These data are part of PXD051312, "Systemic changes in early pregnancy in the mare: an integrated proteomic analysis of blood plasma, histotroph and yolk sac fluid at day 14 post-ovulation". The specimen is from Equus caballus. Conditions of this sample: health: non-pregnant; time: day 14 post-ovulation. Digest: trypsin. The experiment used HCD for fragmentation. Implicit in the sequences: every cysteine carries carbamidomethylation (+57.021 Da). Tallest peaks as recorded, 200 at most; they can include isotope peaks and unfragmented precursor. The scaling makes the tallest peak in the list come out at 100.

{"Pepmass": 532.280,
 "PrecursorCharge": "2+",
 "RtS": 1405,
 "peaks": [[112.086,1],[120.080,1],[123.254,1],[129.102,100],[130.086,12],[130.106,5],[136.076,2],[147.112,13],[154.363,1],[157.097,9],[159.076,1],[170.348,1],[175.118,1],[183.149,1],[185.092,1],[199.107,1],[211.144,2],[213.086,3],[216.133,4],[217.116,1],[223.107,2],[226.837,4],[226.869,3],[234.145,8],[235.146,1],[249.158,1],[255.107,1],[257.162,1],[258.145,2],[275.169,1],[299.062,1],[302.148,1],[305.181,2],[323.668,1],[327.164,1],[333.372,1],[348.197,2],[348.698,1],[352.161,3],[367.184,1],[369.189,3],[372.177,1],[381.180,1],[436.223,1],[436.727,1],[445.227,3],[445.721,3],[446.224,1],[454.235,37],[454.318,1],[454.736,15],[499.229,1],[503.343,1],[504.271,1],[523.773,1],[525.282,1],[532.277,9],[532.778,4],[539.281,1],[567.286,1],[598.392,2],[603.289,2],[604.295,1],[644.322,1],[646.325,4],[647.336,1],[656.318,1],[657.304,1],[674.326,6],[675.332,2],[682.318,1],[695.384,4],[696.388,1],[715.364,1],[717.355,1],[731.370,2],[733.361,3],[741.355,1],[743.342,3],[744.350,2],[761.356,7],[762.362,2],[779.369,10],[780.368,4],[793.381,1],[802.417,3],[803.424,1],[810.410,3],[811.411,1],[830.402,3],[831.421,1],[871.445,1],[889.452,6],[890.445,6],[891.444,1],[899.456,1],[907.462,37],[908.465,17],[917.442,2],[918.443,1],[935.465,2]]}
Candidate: GVPDRFSASK (prob. 99%)
Modified residues: none | Molecular formula: C46H74N14O15 | Intensity explained: 77% | Bond coverage: 7 of 9 | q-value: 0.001 | Neutral mass: 1062.545 Da | Termini: one end was not made by the enzyme | Order taken from the database: G1-V2, F6-S7
Ions assigned: {"147.112": "y1", "234.145": "y2", "305.181": "y3", "539.281": "y5", "695.384": "y6", "348.197": "y6++", "810.410": "y7", "907.462": "y8", "454.235": "y8++", "157.097": "b2", "525.282": "b5", "917.442": "b9", "130.086": "y1-NH3", "216.133": "y2-H2O", "217.116": "y2-NH3", "793.381": "y7-NH3", "889.452": "y8-H2O", "890.445": "y8-NH3", "445.227": "y8-H2O++", "445.721": "y8-NH3++", "129.102": "a2", "532.277": "precursor++", "159.076": "int. SA", "185.092": "int. PD-CO", "213.086": "int. PD", "369.189": "int. PDR", "603.289": "int. PDRFS", "674.326": "int. PDRFSA", "112.086": "R-NH3 immonium", "120.080": "F immonium", "130.106": "a2 isotope", "348.698": "y6++ isotope", "446.224": "y8-NH3++ isotope", "454.736": "y8++ isotope", "532.778": "precursor++ isotope", "604.295": "int. PDRFS isotope", "675.332": "int. PDRFSA isotope", "696.388": "y6 isotope", "811.411": "y7 isotope", "891.444": "y8-NH3 isotope", "908.465": "y8 isotope", "918.443": "b9 isotope"}